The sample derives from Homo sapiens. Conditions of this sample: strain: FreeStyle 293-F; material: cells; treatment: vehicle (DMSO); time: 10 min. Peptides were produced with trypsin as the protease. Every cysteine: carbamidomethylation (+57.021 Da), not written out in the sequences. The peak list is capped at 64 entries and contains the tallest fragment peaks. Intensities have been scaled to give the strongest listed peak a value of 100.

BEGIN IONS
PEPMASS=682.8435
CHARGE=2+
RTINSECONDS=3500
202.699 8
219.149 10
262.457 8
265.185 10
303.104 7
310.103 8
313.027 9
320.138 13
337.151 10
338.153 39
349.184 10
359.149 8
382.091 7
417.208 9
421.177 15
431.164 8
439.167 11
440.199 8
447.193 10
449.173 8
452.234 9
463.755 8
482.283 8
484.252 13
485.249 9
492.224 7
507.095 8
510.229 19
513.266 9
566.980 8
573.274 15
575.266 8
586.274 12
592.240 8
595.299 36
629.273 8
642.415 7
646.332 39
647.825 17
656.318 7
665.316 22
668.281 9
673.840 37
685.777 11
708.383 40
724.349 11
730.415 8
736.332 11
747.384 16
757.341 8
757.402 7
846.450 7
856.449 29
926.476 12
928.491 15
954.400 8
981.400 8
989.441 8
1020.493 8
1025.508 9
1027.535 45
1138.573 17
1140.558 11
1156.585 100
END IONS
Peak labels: {"595.299": "y4", "708.383": "y5 +L", "926.476": "y7 +AF", "463.755": "y7^2", "1027.535": "y8 +T", "1156.585": "y9 +E", "510.229": "b5", "1138.573": "y9-H2O", "320.138": "b3-H2O", "421.177": "b4-H2O", "492.224": "b5-H2O", "673.840": "precursor-H2O^2"}
Potential peptides:
- AHETAFLSWFR, 99%
Modified residues: none
Calculated monoisotopic mass: 1363.6673 Da
Precursor mass error: +3.8 ppm
Share of listed intensity explained: 38%
Bonds covered: 6 of 10
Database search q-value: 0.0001
Precursor neutral mass: 1363.672 Da
Order taken from the database: A1-H2, S8-R11